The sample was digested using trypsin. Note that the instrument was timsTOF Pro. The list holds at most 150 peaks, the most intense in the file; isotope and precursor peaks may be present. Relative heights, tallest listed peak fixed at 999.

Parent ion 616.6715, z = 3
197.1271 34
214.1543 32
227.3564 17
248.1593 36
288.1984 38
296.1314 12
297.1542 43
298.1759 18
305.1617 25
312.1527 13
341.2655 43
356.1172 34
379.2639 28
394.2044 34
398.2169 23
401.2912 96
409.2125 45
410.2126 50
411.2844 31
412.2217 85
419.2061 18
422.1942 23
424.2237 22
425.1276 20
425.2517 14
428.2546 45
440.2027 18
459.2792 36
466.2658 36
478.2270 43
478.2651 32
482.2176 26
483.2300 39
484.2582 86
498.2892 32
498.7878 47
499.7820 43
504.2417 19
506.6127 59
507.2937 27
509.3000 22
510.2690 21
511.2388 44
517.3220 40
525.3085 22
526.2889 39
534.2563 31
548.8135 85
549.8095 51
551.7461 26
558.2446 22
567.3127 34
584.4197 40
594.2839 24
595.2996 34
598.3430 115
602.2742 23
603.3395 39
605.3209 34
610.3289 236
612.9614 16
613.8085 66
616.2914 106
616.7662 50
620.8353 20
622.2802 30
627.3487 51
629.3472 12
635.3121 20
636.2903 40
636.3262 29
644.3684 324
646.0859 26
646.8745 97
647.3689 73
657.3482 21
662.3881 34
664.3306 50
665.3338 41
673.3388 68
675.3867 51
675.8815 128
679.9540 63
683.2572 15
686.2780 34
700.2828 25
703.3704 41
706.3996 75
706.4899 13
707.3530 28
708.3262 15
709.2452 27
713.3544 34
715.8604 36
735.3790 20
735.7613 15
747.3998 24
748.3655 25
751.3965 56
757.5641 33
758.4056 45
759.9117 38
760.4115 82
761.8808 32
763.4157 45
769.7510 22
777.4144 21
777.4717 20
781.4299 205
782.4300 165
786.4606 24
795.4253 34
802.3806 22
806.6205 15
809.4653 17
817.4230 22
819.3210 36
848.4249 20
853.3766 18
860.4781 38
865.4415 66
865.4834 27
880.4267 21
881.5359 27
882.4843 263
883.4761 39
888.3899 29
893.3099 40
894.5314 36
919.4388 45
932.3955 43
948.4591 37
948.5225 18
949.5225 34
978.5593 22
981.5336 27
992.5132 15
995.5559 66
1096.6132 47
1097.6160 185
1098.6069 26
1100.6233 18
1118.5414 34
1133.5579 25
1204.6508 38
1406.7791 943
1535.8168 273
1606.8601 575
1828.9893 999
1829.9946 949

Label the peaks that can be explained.
- y2+, 288.1984
- y3+, 401.2912
- y5+, 644.3684
- y6+, 781.4299
- y7+, 882.4843
- y8+, 995.5559
- y8++, 498.2892
- y9+, 1096.6132
- y9++, 548.8135
- y10++, 598.3430
- y11++, 646.8745
- y12++, 675.3867
- y13+, 1406.7791
- y14+, 1535.8168
- y15+, 1606.8601
- y16++, 860.4781
- b12+, 1204.6508
- y5-NH3+, 627.3487
- y6-H2O+, 763.4157
- y7-NH3+, 865.4415
- y8-NH3+, 978.5593
- y14-NH3++, 759.9117
- y15-NH3++, 795.4253
- b4-H2O+, 424.2237
- b5-NH3+, 482.2176
- b7-H2O+, 635.3121
- b7-NH3+, 636.2903
- b8-NH3+, 735.3790
- b10-H2O+, 948.5225
- b14-NH3++, 715.8604
- a2+, 214.1543
- internal-PV, 197.1271
- internal-PVT, 298.1759
- y6+ isotope, 782.4300

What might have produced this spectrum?
QIAEGGPVTITHQDIIR
Confidence: 0.99
Other possibilities: none close

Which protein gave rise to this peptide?
Polysaccharide biosynthesis protein (BKM63_02995, A0A1J7CBR6), residues 498 to 514 (shared; other genes: 1).

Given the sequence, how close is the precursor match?
From the calculated m/z, 616.6706, an error of +1.4 ppm follows.

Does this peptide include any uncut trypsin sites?
No missed sites.

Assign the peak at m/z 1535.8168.
m/z 1535.8168 is labelled y14+, which refers to the last 14 residues (EGGPVTITHQDIIR), charge 1+.